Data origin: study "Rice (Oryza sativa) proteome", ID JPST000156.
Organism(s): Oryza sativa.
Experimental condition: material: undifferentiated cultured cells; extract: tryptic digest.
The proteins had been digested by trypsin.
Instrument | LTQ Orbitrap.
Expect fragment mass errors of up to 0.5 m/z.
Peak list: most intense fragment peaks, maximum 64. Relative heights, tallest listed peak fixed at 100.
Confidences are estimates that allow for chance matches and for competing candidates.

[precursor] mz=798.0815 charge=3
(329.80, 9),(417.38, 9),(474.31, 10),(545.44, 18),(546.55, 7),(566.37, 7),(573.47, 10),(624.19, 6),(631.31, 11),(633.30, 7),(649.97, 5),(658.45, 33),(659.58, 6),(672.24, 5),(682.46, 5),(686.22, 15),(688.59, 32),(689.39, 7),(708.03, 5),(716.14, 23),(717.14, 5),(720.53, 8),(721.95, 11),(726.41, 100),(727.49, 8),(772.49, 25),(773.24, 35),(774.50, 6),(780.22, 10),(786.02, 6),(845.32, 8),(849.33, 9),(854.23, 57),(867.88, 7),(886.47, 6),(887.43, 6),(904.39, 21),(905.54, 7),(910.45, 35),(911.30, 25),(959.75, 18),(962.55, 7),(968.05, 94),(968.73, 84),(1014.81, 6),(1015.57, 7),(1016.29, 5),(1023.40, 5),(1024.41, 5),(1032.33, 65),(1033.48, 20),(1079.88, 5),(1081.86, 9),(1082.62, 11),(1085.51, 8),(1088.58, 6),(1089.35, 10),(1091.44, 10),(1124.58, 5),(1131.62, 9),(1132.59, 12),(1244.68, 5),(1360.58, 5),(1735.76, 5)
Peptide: SELKDLYINNAVQMDIAGNRK
Assignment confidence: 99%
Modified residues: none
Error: +0.4 ppm
Intensity explained: 70%
Cleavages seen: 15 of 20
Ions assigned: [(329.80, "y6²⁺"), (417.38, "y3"), (474.31, "y4"), (545.44, "y5"), (546.55, "y5+i"), (566.37, "y10²⁺"), (573.47, "b5"), (631.31, "b11²⁺"), (649.97, "y12-H2O²⁺"), (658.45, "y6"), (659.58, "y6+i"), (686.22, "b6"), (688.59, "y18³⁺"), (716.14, "y13²⁺"), (726.41, "y19³⁺"), (772.49, "y14²⁺"), (773.24, "y7"), (845.32, "y15-H2O²⁺ or y15-NH3²⁺"), (849.33, "b7"), (854.23, "y15²⁺"), (867.88, "b15²⁺"), (886.47, "y8-H2O"), (887.43, "y8-NH3"), (904.39, "y8"), (905.54, "y8+i"), (910.45, "y16²⁺"), (959.75, "b17²⁺ or y17-NH3²⁺"), (962.55, "b8"), (968.05, "y17²⁺"), (1015.57, "y9-NH3"), (1032.33, "y9 or y18²⁺"), (1088.58, "y19²⁺"), (1131.62, "y10"), (1244.68, "b11-NH3"), (1360.58, "b12")]